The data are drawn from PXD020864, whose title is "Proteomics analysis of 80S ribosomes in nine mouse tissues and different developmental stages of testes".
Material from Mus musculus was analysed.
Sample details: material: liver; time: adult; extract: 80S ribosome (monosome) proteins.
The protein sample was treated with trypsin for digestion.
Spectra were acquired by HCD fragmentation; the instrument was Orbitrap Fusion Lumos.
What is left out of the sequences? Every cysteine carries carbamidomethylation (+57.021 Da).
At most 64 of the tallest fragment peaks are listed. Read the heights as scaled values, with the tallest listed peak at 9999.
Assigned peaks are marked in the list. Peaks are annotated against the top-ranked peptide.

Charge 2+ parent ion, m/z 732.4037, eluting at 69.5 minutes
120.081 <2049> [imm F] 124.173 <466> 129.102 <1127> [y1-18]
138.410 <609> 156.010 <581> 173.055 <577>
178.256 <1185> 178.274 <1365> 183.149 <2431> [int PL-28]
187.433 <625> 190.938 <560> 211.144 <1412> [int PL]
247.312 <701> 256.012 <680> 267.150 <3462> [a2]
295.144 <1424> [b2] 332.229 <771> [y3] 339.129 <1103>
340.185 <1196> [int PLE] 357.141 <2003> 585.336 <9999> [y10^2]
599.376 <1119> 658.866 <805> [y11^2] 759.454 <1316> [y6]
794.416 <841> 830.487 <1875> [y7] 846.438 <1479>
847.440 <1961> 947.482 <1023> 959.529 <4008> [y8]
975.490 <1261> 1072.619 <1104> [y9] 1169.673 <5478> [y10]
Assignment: FFPLEAWQIGKK
Assignment confidence: near certain, 99%
Lower-ranked matches: n/a
Intensity explained: 68%
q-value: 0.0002
Precursor neutral mass: 1462.793 Da
Order not shown by the fragments: W7-I9, G10-K12